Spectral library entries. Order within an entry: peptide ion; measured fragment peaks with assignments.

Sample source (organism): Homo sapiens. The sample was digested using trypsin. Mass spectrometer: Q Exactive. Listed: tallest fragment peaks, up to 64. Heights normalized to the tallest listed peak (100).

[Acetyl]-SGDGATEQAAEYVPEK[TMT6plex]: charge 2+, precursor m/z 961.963
mz[136.075]=5 "immonium Y"
mz[143.081]=2 "AA internal"
mz[169.060]=7 "b_2-H2O"
mz[173.055]=4 "GD internal"
mz[173.091]=2 "AT internal"
mz[182.092]=2
mz[186.112]=3
mz[187.071]=2 "b_2"
mz[199.070]=2
mz[200.102]=3 "QA internal"
mz[201.086]=4 "AE internal"
mz[212.102]=3 "GAT-H2O internal"
mz[213.086]=4 "TE-H2O internal"
mz[214.107]=2
mz[230.076]=15 "GDG internal"
mz[230.113]=2 "GAT internal"
mz[230.169]=21 "intact tag"
mz[231.097]=4 "TE internal"
mz[240.097]=4 "EQ-H2O internal"
mz[255.108]=4
mz[258.108]=3 "EQ internal"
mz[265.118]=2 "EY-CO internal"
mz[271.139]=2 "QAA internal"
mz[272.123]=2 "AAE internal"
mz[284.087]=2 "b_3-H2O"
mz[293.112]=2 "EY internal"
mz[301.113]=2 "GDGA internal"
mz[302.098]=6 "b_3"
mz[311.134]=4
mz[341.109]=5 "b_4-H2O"
mz[341.145]=3 "TEQ-H2O internal"
mz[359.118]=24 "b_4"
mz[359.156]=3 "TEQ internal"
mz[366.140]=4
mz[376.275]=32 "y_1"
mz[376.297]=3
mz[382.172]=3
mz[384.151]=5
mz[394.134]=2
mz[400.183]=2 "EQAA internal"
mz[402.160]=2 "a_5"
mz[412.144]=6 "b_5-H2O"
mz[412.182]=3
mz[430.157]=12 "b_5"
mz[447.171]=2
mz[456.171]=2
mz[477.172]=2
mz[485.198]=2
mz[495.181]=6
mz[505.316]=8 "y_2"
mz[513.192]=10 "b_6-H2O"
mz[515.302]=2
mz[520.330]=3
mz[531.203]=7 "b_6"
mz[601.368]=3
mz[602.369]=100 "y_3"
mz[624.225]=3
mz[642.234]=7 "b_7-H2O"
mz[701.436]=16 "y_4"
mz[770.293]=4 "b_8-H2O"
mz[859.341]=5 "b_9"
mz[864.502]=4 "y_5"
mz[993.543]=3 "y_6"
mz[1064.583]=4 "y_7"
Confidence: secure, 99%

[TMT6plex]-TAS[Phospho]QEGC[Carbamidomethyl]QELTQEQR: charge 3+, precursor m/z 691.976
mz[112.050]=13
mz[112.087]=13 "immonium R-NH3"
mz[116.070]=16
mz[120.080]=11
mz[133.043]=78 "immonium C(cam)"
mz[136.061]=18
mz[152.056]=22
mz[158.092]=20 "y_1-NH3"
mz[173.149]=12
mz[175.119]=79 "y_1"
mz[178.064]=20
mz[212.102]=15 "TQ-H2O internal"
mz[215.138]=12 "LT internal"
mz[218.059]=18 "GC[Carbamidomethyl] internal"
mz[230.113]=25 "TQ internal"
mz[230.170]=74 "intact tag"
mz[240.097]=29 "QE-H2O internal"
mz[241.081]=28
mz[244.655]=74
mz[256.148]=20
mz[258.108]=31 "QE internal"
mz[269.124]=15
mz[286.150]=25 "y_2-NH3"
mz[286.173]=13
mz[289.096]=17 "C[Carbamidomethyl]Q internal"
mz[300.170]=35
mz[303.177]=72 "y_2"
mz[331.217]=46 "b_1"
mz[348.127]=13
mz[356.178]=28
mz[364.691]=28
mz[374.259]=13 "a_2"
mz[384.197]=13
mz[384.687]=24
mz[393.202]=20
mz[402.254]=46 "b_2"
mz[419.280]=13
mz[427.256]=13
mz[428.254]=17
mz[432.219]=27 "y_3"
mz[444.159]=13
mz[471.275]=60 "b_3-H3PO4"
mz[488.302]=22
mz[518.353]=13
mz[543.249]=18 "y_4-NH3"
mz[560.278]=39 "y_4"
mz[571.339]=34
mz[599.333]=100 "b_4-H3PO4"
mz[643.331]=14
mz[652.338]=17
mz[661.324]=91 "y_5"
mz[700.381]=33
mz[728.375]=63 "b_5-H3PO4"
mz[774.407]=75 "y_6"
mz[785.396]=63 "b_6-H3PO4"
mz[826.350]=13 "b_5"
mz[854.416]=13
mz[885.440]=15 "y_7-H2O"
mz[903.450]=44 "y_7"
mz[917.429]=25
mz[927.451]=13
mz[945.424]=16 "b_7-H3PO4"
mz[1014.482]=22 "y_8-NH3"
mz[1031.507]=22 "y_8"
Confidence: secure, 99%

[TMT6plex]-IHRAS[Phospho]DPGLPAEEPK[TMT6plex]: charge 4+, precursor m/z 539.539
mz[141.102]=21 "PA-CO internal"
mz[155.081]=4 "PG internal"
mz[169.097]=23 "PA internal"
mz[173.150]=5
mz[175.119]=10
mz[176.159]=3
mz[181.097]=4
mz[186.152]=3
mz[201.087]=4 "AE internal"
mz[209.091]=4
mz[230.170]=35 "intact tag"
mz[237.167]=38 "y_2²⁺"
mz[240.170]=3
mz[241.081]=6 "EE-H2O internal"
mz[259.092]=4 "EE internal"
mz[284.686]=10
mz[298.139]=13 "PAE internal"
mz[298.683]=4
mz[310.196]=4 "b_3-NH3²⁺"
mz[315.258]=3 "a_1"
mz[318.710]=5 "b_3²⁺"
mz[331.217]=6
mz[343.254]=4 "b_1"
mz[376.275]=57 "y_1"
mz[388.739]=13 "b_5-H3PO4²⁺"
mz[410.260]=10
mz[430.286]=3
mz[437.247]=6
mz[437.739]=7
mz[446.252]=69 "b_6-H3PO4²⁺"
mz[455.257]=15
mz[473.327]=100 "y_2"
mz[482.308]=20
mz[490.807]=41
mz[494.781]=4 "b_7-H3PO4²⁺"
mz[495.241]=24 "b_6²⁺"
mz[499.306]=18
mz[499.812]=26
mz[509.293]=3
mz[514.285]=3
mz[514.779]=3
mz[523.289]=19 "b_8-H3PO4²⁺"
mz[532.295]=3
mz[565.834]=31
mz[572.278]=16 "b_8²⁺"
mz[574.839]=8
mz[579.831]=16 "b_9-H3PO4²⁺"
mz[584.359]=7 "y_3-H2O"
mz[588.837]=3
mz[602.371]=5 "y_3"
mz[614.822]=20
mz[628.359]=4 "b_10-H3PO4²⁺"
mz[628.818]=13 "b_9²⁺"
mz[663.876]=4 "b_11-H3PO4²⁺"
mz[731.412]=4 "y_4"
mz[737.380]=3
mz[776.472]=3 "b_5-H3PO4"
mz[826.488]=8
mz[874.474]=4
mz[891.497]=12 "b_6-H3PO4"
mz[909.509]=4
mz[989.477]=3 "b_6"
mz[1045.572]=3 "b_8-H3PO4"
mz[1130.658]=4
Confidence: secure, 99%

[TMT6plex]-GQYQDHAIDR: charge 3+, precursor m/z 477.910
mz[110.071]=100 "immonium H"
mz[112.087]=9 "immonium R-NH3"
mz[115.087]=13
mz[116.070]=9
mz[119.049]=4
mz[120.081]=5
mz[136.076]=54 "immonium Y"
mz[156.077]=16
mz[157.133]=8
mz[158.092]=14 "y_1-NH3"
mz[167.081]=5
mz[175.119]=57 "y_1"
mz[176.159]=4
mz[181.108]=5 "HA-CO internal"
mz[209.103]=13 "HA internal"
mz[225.098]=6 "DH-CO internal"
mz[226.118]=7
mz[230.170]=66 "intact tag"
mz[248.180]=6
mz[249.139]=7
mz[253.093]=10 "DH internal"
mz[262.151]=4
mz[267.149]=4
mz[273.119]=13 "y_2-NH3"
mz[287.191]=17 "b_1"
mz[290.145]=8 "y_2"
mz[301.243]=4
mz[304.217]=11
mz[306.166]=5 "y_5²⁺"
mz[324.130]=7 "DHA internal"
mz[329.238]=5
mz[331.218]=7
mz[349.705]=4
mz[359.212]=17
mz[376.275]=13
mz[387.255]=23 "a_2"
mz[400.275]=5
mz[403.229]=16 "y_3"
mz[415.250]=56 "b_2"
mz[460.259]=7
mz[465.735]=4
mz[473.292]=5
mz[474.267]=36 "y_4"
mz[488.255]=31
mz[490.318]=24
mz[505.282]=17
mz[550.318]=17 "a_3"
mz[578.313]=16 "b_3"
mz[588.318]=11
mz[595.339]=7
mz[601.349]=14
mz[611.325]=21 "y_5"
mz[616.313]=27
mz[618.376]=10
mz[673.331]=4
mz[689.364]=7
mz[699.350]=4
mz[706.373]=7 "b_4"
mz[715.429]=7
mz[717.361]=7
mz[726.352]=4 "y_6"
mz[729.397]=7
mz[804.371]=5 "b_5-NH3"
mz[821.397]=21 "b_5"
Confidence: secure, 99%